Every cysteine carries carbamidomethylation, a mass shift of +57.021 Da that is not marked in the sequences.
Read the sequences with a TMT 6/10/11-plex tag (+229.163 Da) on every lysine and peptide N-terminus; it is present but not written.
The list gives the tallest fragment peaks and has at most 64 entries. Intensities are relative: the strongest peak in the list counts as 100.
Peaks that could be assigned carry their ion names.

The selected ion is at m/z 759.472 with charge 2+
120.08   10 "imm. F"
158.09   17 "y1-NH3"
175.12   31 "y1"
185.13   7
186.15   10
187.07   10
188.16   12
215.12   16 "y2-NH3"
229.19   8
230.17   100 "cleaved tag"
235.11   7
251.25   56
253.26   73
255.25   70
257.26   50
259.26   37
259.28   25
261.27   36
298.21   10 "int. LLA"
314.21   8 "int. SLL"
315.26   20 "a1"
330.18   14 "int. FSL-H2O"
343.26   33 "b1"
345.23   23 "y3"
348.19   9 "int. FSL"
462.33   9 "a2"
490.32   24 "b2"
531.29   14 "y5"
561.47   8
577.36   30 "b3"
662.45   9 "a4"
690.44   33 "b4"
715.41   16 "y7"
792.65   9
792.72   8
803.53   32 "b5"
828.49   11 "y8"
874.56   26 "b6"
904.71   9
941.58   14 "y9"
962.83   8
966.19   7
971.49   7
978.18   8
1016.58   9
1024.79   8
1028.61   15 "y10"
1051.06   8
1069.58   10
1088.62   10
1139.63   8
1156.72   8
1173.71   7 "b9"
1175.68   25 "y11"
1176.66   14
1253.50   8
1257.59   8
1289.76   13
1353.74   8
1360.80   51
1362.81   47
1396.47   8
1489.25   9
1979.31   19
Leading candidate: LFSLLALGEIGR (secure)
Molecular formula: C68[13C]4H121N16[15N]O18
Calculated mass: 1516.9180 Da
Explained intensity: 44%
Cleavages seen: 9 of 11
Neutral mass: 1516.929 Da
Residues the ladder does not order: G8-E9, I10-G11

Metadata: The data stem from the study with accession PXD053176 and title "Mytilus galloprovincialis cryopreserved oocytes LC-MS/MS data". Organism: Mytilus galloprovincialis. Protein extraction, acetone precipitation, TCEP reduction, iodoacetamide alkylation, trypsin digestion, TMT10plex labelling, multiplexing and pre-fractionation into 8 fractions; LC-ESI-MS/MS on an LTQ Orbitrap Elite. Experimental condition: material: oocytes; multiplexed conditions: seawater control, DMSO 1.5 M, ethylene glycol 1.5 M, each cryoprotectant with flash freezing or monitored slow freezing; fraction: 8. Proteolysis was carried out with trypsin. The instrument in this experiment was LTQ Orbitrap Elite.